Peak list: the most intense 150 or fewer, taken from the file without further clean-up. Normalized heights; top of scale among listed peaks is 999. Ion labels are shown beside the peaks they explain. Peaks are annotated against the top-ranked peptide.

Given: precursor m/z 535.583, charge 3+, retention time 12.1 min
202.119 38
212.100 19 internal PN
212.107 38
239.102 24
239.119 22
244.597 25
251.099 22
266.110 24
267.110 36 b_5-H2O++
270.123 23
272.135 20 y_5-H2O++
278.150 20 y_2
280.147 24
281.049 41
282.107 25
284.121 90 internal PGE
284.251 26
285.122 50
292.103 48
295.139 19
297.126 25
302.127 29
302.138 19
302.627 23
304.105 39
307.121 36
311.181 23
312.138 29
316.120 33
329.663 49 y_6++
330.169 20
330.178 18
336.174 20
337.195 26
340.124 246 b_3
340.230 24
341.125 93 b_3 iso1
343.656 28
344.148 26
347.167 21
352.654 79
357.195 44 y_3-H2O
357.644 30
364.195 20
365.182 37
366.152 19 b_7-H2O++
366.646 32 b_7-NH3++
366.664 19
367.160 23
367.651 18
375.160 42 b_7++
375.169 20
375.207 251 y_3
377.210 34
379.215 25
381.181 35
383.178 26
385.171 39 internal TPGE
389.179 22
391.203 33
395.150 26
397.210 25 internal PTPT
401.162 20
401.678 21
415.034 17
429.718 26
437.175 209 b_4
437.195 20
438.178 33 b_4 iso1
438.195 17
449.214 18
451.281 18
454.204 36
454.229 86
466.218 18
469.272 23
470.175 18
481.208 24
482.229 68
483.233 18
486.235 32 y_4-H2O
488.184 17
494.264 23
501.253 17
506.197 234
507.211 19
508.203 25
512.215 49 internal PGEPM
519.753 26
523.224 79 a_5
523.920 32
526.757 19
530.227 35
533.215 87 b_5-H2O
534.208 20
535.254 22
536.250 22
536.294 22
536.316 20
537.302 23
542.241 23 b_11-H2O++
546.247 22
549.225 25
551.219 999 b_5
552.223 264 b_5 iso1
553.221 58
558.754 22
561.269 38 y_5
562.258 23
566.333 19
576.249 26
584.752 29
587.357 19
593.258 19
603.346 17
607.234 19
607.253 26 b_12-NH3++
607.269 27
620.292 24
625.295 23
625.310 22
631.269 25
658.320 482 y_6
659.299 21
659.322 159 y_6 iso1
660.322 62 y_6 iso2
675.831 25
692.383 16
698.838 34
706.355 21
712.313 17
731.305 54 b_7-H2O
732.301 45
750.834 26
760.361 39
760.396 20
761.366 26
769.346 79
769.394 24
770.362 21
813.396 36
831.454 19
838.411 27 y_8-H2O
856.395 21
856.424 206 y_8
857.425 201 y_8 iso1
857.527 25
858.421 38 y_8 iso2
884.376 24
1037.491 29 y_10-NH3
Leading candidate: HSDPNPTPTPGEPMK
Assignment confidence: 0.99
Mods: none
Theoretical neutral mass: 1603.7301 Da
Taxon: Cicer arietinum
Neutral mass: 1603.727 Da
Residues the ladder does not order: H1-D3, P6-T7, P8-T9, G11-E12, M14-K15

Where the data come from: What were the spectra measured on? timsTOF Pro.